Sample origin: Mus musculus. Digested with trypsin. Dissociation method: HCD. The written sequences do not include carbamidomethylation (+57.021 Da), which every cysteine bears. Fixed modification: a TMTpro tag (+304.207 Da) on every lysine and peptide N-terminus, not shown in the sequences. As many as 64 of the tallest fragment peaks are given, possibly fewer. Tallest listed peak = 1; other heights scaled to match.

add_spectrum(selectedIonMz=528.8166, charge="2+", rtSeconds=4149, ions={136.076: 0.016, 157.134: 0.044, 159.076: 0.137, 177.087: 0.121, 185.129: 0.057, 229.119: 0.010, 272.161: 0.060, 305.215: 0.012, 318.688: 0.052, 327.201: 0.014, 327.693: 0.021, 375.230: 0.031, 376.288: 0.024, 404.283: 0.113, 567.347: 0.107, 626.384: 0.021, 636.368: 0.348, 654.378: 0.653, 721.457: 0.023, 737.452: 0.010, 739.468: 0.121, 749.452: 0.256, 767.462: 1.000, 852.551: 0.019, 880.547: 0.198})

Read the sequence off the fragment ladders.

The neutral mass calculated from the precursor m/z 528.8166 and charge 2+ is 1055.619 Da.

The b ions, taken from the N-terminus, build up from a proton (1.007):
b1 404.283: +403.276 = V with the terminal +304.21
b2 567.347: +163.064 = Y
b3 654.378: +87.031 = S
b4 767.462: +113.084 = L/I
b5 880.547: +113.085 = L/I
Final b -> MH+ less water: 158.07 = a gap that could be A + S, or G + T

Combined: VYSLL<158.07>. These steps give only the mass of each gap. I and L are not distinguished.

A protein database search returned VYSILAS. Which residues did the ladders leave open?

AS accounts for the 158.07 gap (calc. 158.069).
Whole peptide: calculated 1055.619 Da, measured 1055.619.

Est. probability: 0.98
Marked peaks: [(177.087, "y2"), (404.283, "b1"), (567.347, "b2"), (654.378, "b3"), (767.462, "b4"), (880.547, "b5"), (159.076, "y2-H2O"), (272.161, "y3-H2O"), (636.368, "b3-H2O"), (749.452, "b4-H2O"), (376.288, "a1"), (626.384, "a3"), (739.468, "a4"), (852.551, "a5"), (157.134, "internal-LA-CO"), (185.129, "internal-LA"), (136.076, "Imm-Y"), (305.215, "whole tag")]